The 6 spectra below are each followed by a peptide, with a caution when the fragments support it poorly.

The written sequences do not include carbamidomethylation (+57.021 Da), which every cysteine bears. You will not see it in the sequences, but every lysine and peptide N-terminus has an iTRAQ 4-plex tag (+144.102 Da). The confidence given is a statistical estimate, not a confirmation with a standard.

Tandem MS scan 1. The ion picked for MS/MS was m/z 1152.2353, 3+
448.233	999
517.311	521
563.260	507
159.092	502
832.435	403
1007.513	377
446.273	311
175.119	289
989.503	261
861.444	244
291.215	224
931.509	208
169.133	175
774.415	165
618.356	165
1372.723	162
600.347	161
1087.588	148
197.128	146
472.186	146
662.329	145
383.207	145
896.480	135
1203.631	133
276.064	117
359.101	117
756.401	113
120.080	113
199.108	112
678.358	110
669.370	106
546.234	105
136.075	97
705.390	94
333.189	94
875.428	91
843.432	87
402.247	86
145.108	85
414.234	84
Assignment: STLATSSSQPVWLTAMDCPTSGVVGLVN(deam)CLR isolated at M+2, good, 90%
Formula: C144[13C]3H242N39[15N]O49S3
Bonds covered: 15 of 30
Precursor neutral mass: 3453.684 Da (M+2 peak)
Order not shown by the fragments: S1-T2, S7-Q9, P10-V11, W12-C18, P19-S21, G22-V23, G25-L26, C29-L30
Labelled peaks:
- 145.108: cleaved tag
- 159.092: imm. W
- 169.133: int PV-CO
- 175.119: y1
- 197.128: int PV
- 199.108: int PT
- 276.064: int DC
- 333.189: b2
- 383.207: int PVW
- 446.273: b3
- 448.233: y3
- 517.311: b4
- 546.234: y4-NH3
- 563.260: y4
- 600.347: b5-H2O
- 618.356: b5
- 662.329: y5
- 678.358: y13-NH3++
- 705.390: b6
- 774.415: b7-H2O
- 832.435: y7
- 861.444: b8-H2O
- 931.509: y8
- 989.503: b9-H2O
- 1007.513: b9
- 1087.588: y10
- 1203.631: b11
- 1372.723: y13

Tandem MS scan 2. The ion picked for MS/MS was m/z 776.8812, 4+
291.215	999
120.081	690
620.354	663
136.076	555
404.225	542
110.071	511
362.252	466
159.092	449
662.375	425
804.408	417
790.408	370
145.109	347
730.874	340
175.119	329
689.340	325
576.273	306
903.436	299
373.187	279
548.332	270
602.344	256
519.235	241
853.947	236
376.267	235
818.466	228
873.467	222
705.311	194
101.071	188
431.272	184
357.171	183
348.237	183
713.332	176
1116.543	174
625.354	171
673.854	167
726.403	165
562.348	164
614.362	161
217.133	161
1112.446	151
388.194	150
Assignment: DQMWYEDALASNHAIILYLHGN(deam)AGTR, good, 90%
Formula: C135[13C]3H206N37[15N]O42S
Bonds covered: 8 of 25
Precursor neutral mass: 3103.496 Da
Order not shown by the fragments: D1-Q2, Y5-D7, A8-L19, G21-N22, A23-T25
Labelled peaks:
- 101.071: imm. Q
- 110.071: imm. H
- 136.076: imm. Y
- 145.109: cleaved tag
- 159.092: imm. W
- 175.119: y1
- 357.171: y7++
- 388.194: b2
- 404.225: y4
- 519.235: b3
- 576.273: y6
- 705.311: b4
- 713.332: y7
- 1112.446: b7

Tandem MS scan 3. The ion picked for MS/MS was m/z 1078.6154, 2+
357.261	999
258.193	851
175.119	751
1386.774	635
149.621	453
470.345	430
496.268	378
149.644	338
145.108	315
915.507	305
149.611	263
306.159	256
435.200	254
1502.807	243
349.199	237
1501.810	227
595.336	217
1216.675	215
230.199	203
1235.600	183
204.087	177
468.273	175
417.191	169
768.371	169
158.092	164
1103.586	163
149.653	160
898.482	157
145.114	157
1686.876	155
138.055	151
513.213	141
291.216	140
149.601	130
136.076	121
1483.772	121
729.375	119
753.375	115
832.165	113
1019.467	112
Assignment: LVIGQN(deam)GILSTPAVSCIIR, good, 85%
Formula: C92[13C]3H166N25[15N]O28S
Bonds covered: 9 of 18
Precursor neutral mass: 2155.216 Da
Order not shown by the fragments: G4-Q5, G7-I8, S10-T11, P12-I18
Labelled peaks:
- 145.108: cleaved tag
- 158.092: y1-NH3
- 175.119: y1
- 230.199: a1
- 258.193: b1
- 357.261: b2
- 470.345: b3
- 898.482: y8-NH3
- 915.507: y8
- 1103.586: y10
- 1216.675: y11
- 1386.774: y13
- 1501.810: y14
- 1502.807: y14 isotope
- 1686.876: y16

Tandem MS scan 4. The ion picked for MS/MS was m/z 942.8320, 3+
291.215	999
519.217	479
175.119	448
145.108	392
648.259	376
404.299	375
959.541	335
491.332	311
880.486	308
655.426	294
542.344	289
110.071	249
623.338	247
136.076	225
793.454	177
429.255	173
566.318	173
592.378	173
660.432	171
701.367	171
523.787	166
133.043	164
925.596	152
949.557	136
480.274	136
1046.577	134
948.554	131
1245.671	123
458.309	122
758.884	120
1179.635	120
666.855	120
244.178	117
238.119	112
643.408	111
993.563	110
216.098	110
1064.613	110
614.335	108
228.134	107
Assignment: VLFRPSDATNSSNLDALSSNTSLK isolated at M+1, good, 90%; or VLFRPSDATNSSN(deam)LDALSSNTSLK, speculative, 10%
Formula: C115[13C]6H201N33[15N]2O42
Bonds covered: 15 of 23
Precursor neutral mass: 2825.474 Da (M+1 peak)
Order not shown by the fragments: L2-R4, P5-D7, A8-T9, S12-L14, S19-N20
Labelled peaks (top candidate):
- 145.108: cleaved tag
- 216.098: int TN
- 228.134: int NL
- 244.178: b1
- 291.215: y1
- 404.299: y2
- 480.274: b7++
- 491.332: y3
- 566.318: b9++
- 592.378: y4
- 614.335: b10-H2O++
- 623.338: b10++
- 643.408: b4-NH3
- 660.432: b4
- 666.855: b11++
- 701.367: b12-H2O++
- 758.884: b13-NH3++
- 793.454: y6
- 880.486: y7
- 959.541: b7
- 993.563: y8
- 1064.613: y9
- 1179.635: y10
- 1245.671: b10

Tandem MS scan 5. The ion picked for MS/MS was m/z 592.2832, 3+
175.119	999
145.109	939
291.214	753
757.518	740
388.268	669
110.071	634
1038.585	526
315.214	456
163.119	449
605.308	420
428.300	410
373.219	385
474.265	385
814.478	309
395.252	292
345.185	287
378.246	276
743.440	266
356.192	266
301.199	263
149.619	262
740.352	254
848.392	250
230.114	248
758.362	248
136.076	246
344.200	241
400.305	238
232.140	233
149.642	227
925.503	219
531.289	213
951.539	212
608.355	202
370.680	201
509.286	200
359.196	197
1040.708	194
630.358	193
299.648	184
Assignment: HLM(ox)ESPANEMTPTR isolated at M+1, firm, 99%
Formula: C70[13C]3H120N21[15N]O25S2
Bonds covered: 7 of 13
Precursor neutral mass: 1773.828 Da (M+1 peak)
Order not shown by the fragments: H1-L2, M3-S5, P6-A7, N8-E9, P12-T13
Labelled peaks:
- 110.071: imm. H
- 145.109: cleaved tag
- 175.119: y1
- 356.192: y3-NH3
- 370.680: b5-H2O++
- 373.219: y3
- 395.252: b2
- 474.265: y4
- 605.308: y5
- 740.352: b5-H2O
- 758.362: b5
- 848.392: y7

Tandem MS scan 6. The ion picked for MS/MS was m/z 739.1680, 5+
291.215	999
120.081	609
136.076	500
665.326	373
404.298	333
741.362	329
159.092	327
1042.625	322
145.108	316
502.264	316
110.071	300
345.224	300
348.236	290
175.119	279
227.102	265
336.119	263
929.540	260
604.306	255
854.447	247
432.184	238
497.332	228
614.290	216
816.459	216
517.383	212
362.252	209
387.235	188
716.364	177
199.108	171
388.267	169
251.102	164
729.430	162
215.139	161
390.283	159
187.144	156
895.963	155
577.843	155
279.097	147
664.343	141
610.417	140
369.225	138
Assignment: HVFMGYLNKEEATLEALDEN(deam)GWLHSGDIGR isolated at M+1, speculative, 35%; or HVFMGYLN(deam)KEEATLEALDENGWLHSGDIGR isolated at M+1, speculative, 20%
Precursor neutral mass: 3690.804 Da (M+1 peak)
Labelled peaks (top candidate):
- 110.071: imm. H
- 120.081: imm. F
- 136.076: imm. Y
- 145.108: cleaved tag
- 159.092: imm. W
- 175.119: y1
- 345.224: y3
- 604.306: y6
- 716.364: b5
- 741.362: y7
- 854.447: y8
- 895.963: b13-H2O++

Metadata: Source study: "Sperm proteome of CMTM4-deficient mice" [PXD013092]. Sampled organism(s): Mus musculus. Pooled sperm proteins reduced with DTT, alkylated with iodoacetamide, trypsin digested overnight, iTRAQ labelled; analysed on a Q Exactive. The sample: material: sperm; itraq mix: Cmtm4 knockout and wild type. Protease: trypsin. Spectra were acquired on Q Exactive.